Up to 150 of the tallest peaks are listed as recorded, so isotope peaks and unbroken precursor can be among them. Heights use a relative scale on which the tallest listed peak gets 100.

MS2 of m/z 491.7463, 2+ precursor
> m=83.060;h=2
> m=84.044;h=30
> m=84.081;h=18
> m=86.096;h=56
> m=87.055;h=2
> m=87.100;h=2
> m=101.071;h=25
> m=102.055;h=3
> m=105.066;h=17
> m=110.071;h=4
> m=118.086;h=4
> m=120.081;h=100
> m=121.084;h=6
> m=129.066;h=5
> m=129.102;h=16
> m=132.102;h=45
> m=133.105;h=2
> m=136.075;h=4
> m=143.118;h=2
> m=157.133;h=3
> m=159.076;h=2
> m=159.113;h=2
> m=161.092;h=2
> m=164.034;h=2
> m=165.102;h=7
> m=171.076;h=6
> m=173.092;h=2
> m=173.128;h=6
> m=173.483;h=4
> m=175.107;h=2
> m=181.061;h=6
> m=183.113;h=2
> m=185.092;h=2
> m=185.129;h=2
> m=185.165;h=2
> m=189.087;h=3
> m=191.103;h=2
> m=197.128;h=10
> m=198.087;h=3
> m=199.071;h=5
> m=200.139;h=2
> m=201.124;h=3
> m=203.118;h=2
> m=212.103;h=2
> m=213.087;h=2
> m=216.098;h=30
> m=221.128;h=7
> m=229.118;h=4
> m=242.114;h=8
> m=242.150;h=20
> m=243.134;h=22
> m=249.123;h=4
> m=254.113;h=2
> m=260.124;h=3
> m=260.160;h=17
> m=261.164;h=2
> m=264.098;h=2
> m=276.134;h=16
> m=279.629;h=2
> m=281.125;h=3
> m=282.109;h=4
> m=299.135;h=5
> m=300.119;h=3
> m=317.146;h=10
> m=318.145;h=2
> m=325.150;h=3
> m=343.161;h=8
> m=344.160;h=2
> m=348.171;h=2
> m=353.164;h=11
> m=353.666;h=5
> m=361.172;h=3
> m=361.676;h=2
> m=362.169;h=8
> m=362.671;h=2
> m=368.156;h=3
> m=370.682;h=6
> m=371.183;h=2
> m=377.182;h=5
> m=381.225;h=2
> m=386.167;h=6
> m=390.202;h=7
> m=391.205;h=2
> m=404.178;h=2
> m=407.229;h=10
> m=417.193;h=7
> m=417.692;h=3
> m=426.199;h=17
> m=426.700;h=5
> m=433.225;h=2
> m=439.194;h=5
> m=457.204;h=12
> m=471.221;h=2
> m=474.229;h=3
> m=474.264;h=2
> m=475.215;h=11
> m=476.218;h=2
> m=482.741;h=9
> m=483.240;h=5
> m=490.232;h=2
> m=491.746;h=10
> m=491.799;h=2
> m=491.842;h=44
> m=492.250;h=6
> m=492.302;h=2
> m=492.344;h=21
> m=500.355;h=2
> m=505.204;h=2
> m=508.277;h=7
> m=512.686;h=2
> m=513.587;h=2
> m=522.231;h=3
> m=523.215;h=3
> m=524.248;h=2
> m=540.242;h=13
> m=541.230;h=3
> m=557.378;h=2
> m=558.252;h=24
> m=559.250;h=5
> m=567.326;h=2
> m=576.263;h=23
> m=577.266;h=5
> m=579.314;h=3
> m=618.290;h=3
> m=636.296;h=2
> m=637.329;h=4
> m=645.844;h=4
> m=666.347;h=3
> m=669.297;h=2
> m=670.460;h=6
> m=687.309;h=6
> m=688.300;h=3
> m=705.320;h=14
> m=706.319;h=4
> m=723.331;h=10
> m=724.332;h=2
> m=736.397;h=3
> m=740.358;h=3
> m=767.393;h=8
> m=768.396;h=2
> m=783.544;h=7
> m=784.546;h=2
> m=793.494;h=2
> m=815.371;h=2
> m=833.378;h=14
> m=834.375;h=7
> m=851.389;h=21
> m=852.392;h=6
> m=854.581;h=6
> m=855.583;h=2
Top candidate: SQTSATFQL - 0.99
Mods: none | Calculated mass: 981.4767 Da | Precursor error: +1.3 ppm | Share of listed intensity explained: 62% | Bond coverage: 7 of 8 | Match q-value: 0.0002 | Observed mass: 981.478 Da | Stretches of unproven order: S1-Q2
Peak annotations:
132.102: y1
260.160: y2
407.229: y3
508.277: y4
579.314: y5
666.347: y6
767.393: y7
216.098: b2
317.146: b3
404.178: b4
475.215: b5
576.263: b6
723.331: b7
851.389: b8
242.150: y2-H2O
243.134: y2-NH3
390.202: y3-NH3
198.087: b2-H2O
199.071: b2-NH3
299.135: b3-H2O
300.119: b3-NH3
386.167: b4-H2O
457.204: b5-H2O
558.252: b6-H2O
705.320: b7-H2O
833.378: b8-H2O
482.741: parent-H2O 2+
491.746: parent 2+
159.076: internal SA
161.092: internal TS-CO
171.076: internal TS-H2O
173.092: internal AT
189.087: internal TS
221.128: internal TF-CO
242.114: internal TSA-H2O
249.123: internal TF
260.124: internal TSA
276.134: internal FQ
361.172: internal TSAT
377.182: internal TFQ
84.044: immonium Q-NH3
86.096: immonium L/I
101.071: immonium Q
120.081: immonium F
87.100: immonium L/I M+1
121.084: immonium F M+1
133.105: y1 M+1
261.164: y2 M+1
391.205: y3-NH3 M+1
476.218: b5 M+1
483.240: parent-H2O 2+ M+1
492.250: parent 2+ M+1
559.250: b6-H2O M+1
577.266: b6 M+1
706.319: b7-H2O M+1
724.332: b7 M+1
768.396: y7 M+1
834.375: b8-H2O M+1
852.392: b8 M+1
Probable second peptide in the scan: KALGLVIRL (2+), giving b2 200.139, y4 500.355, y6 670.460, y7 783.544, y8 854.581

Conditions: The sample comes from Homo sapiens. Recorded for this sample: run type: fraction series; strain: SK-N-MC expressing HLA-A*02:01; material: cells; health: Ewing sarcoma; treatment: interferon gamma; dose: 100 IU/mL; time: 24 h; extract: HLA class I peptides (bb7.2 immunoprecipitation); fraction: 9. Take into account that no protease digestion was applied to these peptides. Data were collected with HCD fragmentation on Orbitrap Fusion.